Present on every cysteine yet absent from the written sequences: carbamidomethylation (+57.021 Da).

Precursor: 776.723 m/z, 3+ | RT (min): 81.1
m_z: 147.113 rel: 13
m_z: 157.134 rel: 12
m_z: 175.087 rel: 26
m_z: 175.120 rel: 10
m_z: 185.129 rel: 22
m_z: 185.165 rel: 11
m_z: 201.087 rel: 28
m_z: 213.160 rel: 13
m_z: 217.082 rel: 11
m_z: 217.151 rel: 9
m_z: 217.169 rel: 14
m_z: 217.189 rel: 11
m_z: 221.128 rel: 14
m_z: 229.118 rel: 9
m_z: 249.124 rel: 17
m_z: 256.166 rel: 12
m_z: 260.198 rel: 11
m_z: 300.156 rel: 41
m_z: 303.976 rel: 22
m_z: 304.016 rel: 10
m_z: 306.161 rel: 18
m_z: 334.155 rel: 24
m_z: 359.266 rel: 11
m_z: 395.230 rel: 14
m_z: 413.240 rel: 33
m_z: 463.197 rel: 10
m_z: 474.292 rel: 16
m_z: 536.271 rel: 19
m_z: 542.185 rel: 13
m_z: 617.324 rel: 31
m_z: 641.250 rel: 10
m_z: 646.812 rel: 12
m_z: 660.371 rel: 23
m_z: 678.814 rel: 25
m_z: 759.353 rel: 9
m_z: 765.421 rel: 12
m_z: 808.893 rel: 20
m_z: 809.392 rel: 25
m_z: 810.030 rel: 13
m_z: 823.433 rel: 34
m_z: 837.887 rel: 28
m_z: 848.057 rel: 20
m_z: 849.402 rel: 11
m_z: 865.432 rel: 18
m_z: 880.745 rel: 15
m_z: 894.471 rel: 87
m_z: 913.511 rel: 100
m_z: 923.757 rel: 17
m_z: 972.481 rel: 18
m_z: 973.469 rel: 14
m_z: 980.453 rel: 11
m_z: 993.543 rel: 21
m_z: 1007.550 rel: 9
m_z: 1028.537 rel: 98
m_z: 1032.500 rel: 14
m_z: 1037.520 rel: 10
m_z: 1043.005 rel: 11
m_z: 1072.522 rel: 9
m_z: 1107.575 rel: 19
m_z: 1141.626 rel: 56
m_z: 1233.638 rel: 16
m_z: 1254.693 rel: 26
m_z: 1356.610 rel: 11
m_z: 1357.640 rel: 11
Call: LAAEDVIFIGPDTHAIQAM[Oxidation]GDK
Confidence: strong
Alternative assignments: none
PTMs: oxidation on M19; Chemical formula: C102H162N26O34S; Intensity explained: 18%; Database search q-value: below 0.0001; From protein: Propionyl-CoA carboxylase alpha chain, mitochondrial (PCCA, A0A3Q1LYL5); Neutral mass: 2327.147 Da; Stretches of unproven order: L1-A2, D5-V6, F8-I9, G10-H14, A15-D21
Ions assigned: y1 = 147.113; a2 = 157.134; b2 = 185.129; b3 = 256.166; y13-64(2+) = 646.812; y13(2+) = 678.814; y15(2+) = 808.893; y15(2+) M+1 = 809.392; b16-18(2+) = 823.433; y8 = 849.402; y16(2+) = 865.432; y18(2+) = 972.481; y20(2+) = 1072.522; y13 = 1356.610
Probably mixed in: DTNNNVAYWDVLK (2+), giving b2 = 217.082; y2 = 260.198; y3 = 359.266; y4 = 474.292; y5 = 660.371; y7 = 894.471; y8 = 993.543

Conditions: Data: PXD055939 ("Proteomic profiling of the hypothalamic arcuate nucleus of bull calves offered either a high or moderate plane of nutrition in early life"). The material is from Bos taurus. The sample: material: hypothalamic arcuate nucleus. Proteins were subjected to digestion with trypsin. Fragment spectra were generated by HCD and measured on Q Exactive HF.